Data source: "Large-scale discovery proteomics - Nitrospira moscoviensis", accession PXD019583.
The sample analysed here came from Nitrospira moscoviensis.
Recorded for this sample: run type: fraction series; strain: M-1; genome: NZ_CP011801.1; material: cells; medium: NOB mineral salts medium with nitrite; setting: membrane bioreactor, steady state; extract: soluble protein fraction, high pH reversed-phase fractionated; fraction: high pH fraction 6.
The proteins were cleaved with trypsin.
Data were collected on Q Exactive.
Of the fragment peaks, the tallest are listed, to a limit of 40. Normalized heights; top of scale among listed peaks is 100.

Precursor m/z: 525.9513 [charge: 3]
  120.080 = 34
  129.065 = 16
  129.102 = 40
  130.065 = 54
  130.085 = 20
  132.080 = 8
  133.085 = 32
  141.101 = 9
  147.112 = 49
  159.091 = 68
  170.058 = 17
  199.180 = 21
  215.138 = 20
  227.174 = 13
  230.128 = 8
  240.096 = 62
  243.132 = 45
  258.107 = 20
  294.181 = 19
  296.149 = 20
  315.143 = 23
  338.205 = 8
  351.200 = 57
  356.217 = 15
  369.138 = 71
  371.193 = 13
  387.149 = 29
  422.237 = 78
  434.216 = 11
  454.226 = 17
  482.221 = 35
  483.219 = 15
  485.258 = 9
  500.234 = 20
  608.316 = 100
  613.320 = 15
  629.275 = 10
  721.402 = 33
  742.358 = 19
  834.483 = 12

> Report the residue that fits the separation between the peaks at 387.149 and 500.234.
Spacing 113.085 -> leucine or isoleucine (L/I), residue mass 113.084.

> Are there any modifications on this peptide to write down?
No.

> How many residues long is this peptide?
13 amino acid residues.

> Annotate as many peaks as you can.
{"120.080": "immonium F", "129.065": "internal AG", "129.102": "y1-H2O", "130.085": "y1-NH3", "147.112": "y1", "159.091": "immonium W", "199.180": "internal IL-CO", "215.138": "internal EI-CO", "227.174": "internal IL", "240.096": "b2-H2O", "243.132": "internal EI", "258.107": "b2", "294.181": "y2", "296.149": "y5-NH3^2", "315.143": "internal WAG", "338.205": "internal EIL-H2O", "351.200": "y3", "356.217": "internal EIL", "369.138": "b3-H2O", "371.193": "internal QEI", "387.149": "b3", "422.237": "y4", "482.221": "b4-H2O", "485.258": "internal EILE", "500.234": "b4", "608.316": "y5", "613.320": "b5", "721.402": "y6", "742.358": "b6", "834.483": "y7"}

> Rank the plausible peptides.
EQEILELIWAGFK
Estimated probability: 99%
Competing matches: nothing close

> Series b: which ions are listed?
b2, b3, b4, b5 and b6.

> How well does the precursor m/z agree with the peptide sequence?
The m/z should be 525.9521 in theory, so the error is -1.5 ppm.